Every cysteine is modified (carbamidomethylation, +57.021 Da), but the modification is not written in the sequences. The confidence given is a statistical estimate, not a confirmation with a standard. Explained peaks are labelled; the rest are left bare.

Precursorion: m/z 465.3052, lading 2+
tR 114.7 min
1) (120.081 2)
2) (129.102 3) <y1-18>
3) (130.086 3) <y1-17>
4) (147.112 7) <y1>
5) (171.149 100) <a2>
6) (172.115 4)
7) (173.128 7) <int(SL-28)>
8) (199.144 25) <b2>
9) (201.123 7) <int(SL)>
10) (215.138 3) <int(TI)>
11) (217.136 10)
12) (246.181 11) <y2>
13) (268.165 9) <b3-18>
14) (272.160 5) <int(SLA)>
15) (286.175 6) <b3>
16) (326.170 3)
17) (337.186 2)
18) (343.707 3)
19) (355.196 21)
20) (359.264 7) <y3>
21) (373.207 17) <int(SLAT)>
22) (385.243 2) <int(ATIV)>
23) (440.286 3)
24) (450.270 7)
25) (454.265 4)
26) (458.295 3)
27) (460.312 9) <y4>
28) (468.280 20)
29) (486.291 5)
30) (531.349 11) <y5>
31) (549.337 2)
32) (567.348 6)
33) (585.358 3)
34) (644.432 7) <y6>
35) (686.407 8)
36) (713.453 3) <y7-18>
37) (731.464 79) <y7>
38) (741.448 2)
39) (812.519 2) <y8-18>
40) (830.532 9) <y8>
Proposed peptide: VVSLATIVK
Conf.: 0.99
Elemental formula: C43H80N10O12
Precursor error: +0.1 ppm
Share of listed intensity explained: 75%
Bonds covered: 8 of 8
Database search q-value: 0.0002
Order not fixed by the main ion series: none

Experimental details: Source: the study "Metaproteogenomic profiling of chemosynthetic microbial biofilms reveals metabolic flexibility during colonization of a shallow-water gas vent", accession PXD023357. Digest: trypsin.